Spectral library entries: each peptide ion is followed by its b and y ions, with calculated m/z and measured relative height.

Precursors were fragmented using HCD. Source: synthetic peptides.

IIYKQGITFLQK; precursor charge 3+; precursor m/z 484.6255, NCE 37
(147.113 | 397) = y1,
(227.175 | 414) = b2,
(275.171 | 696) = y2,
(388.255 | 816) = y3,
(531.819 | 279) = y9(2+),
(535.324 | 591) = y4,
(636.372 | 835) = y5,
(703.414 | 91) = b6,
(749.456 | 108) = y6,
(806.477 | 999) = y7,
(934.536 | 627) = y8,
(1062.631 | 198) = y9

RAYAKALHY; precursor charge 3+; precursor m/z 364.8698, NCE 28
(182.081 | 376) = y1,
(228.146 | 132) = b2,
(252.134 | 24) = y4(2+),
(295.674 | 24) = b5(2+),
(316.182 | 73) = y5(2+),
(319.140 | 485) = y2,
(331.193 | 141) = b6(2+),
(351.700 | 29) = y6(2+),
(387.735 | 184) = b7(2+),
(391.209 | 485) = b3,
(432.224 | 147) = y3,
(456.264 | 999) = b8(2+),
(462.246 | 656) = b4,
(468.751 | 9) = y8(2+),
(503.261 | 411) = y4,
(590.341 | 105) = b5,
(631.356 | 107) = y5,
(661.378 | 54) = b6,
(702.393 | 22) = y6,
(774.462 | 47) = b7,
(865.457 | 3) = y7,
(936.494 | 2) = y8

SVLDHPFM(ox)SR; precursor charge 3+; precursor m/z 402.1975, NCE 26
(175.119 | 113) = y1,
(187.108 | 154) = b2,
(262.151 | 10) = y2,
(327.157 | 77) = y5(2+),
(395.687 | 294) = y6(2+),
(409.186 | 11) = y3,
(453.200 | 127) = y7(2+),
(509.742 | 999) = y8(2+),
(556.255 | 30) = y4,
(559.277 | 47) = y9(2+),
(653.308 | 450) = y5,
(790.366 | 24) = y6

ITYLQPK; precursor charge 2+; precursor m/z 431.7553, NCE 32
(147.113 | 224) = y1,
(215.139 | 400) = b2,
(244.166 | 999) = y2,
(324.689 | 36) = y5(2+),
(372.224 | 130) = y3,
(375.213 | 28) = y6(2+),
(378.202 | 132) = b3,
(485.308 | 258) = y4,
(648.372 | 944) = y5,
(716.398 | 39) = b6,
(749.419 | 889) = y6

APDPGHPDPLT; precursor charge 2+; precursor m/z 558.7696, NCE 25
(120.066 | 124) = y1,
(169.097 | 176) = b2,
(233.150 | 32) = y2,
(284.124 | 658) = b3,
(330.202 | 449) = y3,
(394.172 | 78) = b8(2+),
(417.211 | 54) = y8(2+),
(438.198 | 27) = b5,
(442.698 | 223) = b9(2+),
(474.725 | 86) = y9(2+),
(499.241 | 999) = b10(2+),
(523.251 | 853) = y10(2+),
(542.282 | 250) = y5,
(575.257 | 312) = b6,
(672.310 | 21) = b7,
(679.341 | 27) = y6,
(736.362 | 31) = y7,
(787.337 | 451) = b8,
(833.415 | 890) = y8,
(884.390 | 84) = b9,
(948.442 | 326) = y9,
(997.474 | 137) = b10,
(1045.495 | 30) = y10

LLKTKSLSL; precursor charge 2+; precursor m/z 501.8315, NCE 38
(132.102 | 409) = y1,
(219.134 | 640) = y2,
(227.175 | 202) = b2,
(355.270 | 52) = b3,
(388.747 | 208) = y7(2+),
(419.250 | 29) = y4,
(436.284 | 52) = b8(2+),
(445.289 | 189) = y8(2+),
(456.318 | 108) = b4,
(547.345 | 292) = y5,
(584.413 | 19) = b5,
(648.393 | 670) = y6,
(671.445 | 195) = b6,
(776.488 | 999) = y7,
(784.529 | 31) = b7,
(871.561 | 55) = b8,
(889.572 | 172) = y8